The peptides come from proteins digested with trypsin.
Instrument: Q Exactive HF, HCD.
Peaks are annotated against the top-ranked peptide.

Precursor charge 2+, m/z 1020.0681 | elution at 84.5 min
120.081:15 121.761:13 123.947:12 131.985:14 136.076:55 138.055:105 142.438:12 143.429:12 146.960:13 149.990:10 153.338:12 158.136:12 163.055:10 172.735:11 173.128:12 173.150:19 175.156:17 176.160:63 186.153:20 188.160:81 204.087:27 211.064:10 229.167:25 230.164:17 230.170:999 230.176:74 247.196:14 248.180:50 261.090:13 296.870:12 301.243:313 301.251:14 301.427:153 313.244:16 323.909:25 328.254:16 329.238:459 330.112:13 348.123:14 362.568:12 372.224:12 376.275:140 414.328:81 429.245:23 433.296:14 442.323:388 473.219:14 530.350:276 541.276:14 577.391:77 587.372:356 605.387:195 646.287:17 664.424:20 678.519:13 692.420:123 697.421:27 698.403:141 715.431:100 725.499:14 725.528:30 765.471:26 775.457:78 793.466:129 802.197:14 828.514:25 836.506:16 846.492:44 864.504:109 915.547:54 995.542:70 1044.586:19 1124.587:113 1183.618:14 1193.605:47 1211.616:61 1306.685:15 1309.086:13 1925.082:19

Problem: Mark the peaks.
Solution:
* 376.275 = y1
* 433.296 = y2
* 530.350 = y3
* 587.372 = y4
* 715.431 = y5
* 828.514 = y6
* 915.547 = y7
* 1044.586 = y8
* 329.238 = b1
* 442.323 = b2
* 605.387 = b3
* 692.420 = b4
* 793.466 = b5
* 864.504 = b6
* 995.542 = b7
* 1124.587 = b8
* 1211.616 = b9
* 698.403 = y5-17
* 775.457 = b5-18
* 846.492 = b6-18
* 1193.605 = b9-18
* 1306.685 = b10-18
* 301.243 = a1
* 414.328 = a2
* 577.391 = a3
* 664.424 = a4
* 765.471 = a5
* 836.506 = a6
* 1183.618 = a9
* 261.090 = ME internal
* 330.112 = MES-18 internal
* 348.123 = MES internal
* 136.076 = immonium Y
* 230.170 = intact tag

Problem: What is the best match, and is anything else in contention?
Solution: (+229.16)-VLYSTAMESIQGPGK(+229.16)
ID confidence: firm, 99%

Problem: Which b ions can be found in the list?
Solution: b1, b2, b3, b4, b5, b6, b7, b8 and b9.

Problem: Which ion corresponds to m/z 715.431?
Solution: The ion y5 gives the peak at m/z 715.431; it corresponds to the last 5 residues (QGPGK), charge 1+.

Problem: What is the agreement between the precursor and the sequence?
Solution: Theoretical m/z = 1020.0660, thus error = +2.1 ppm.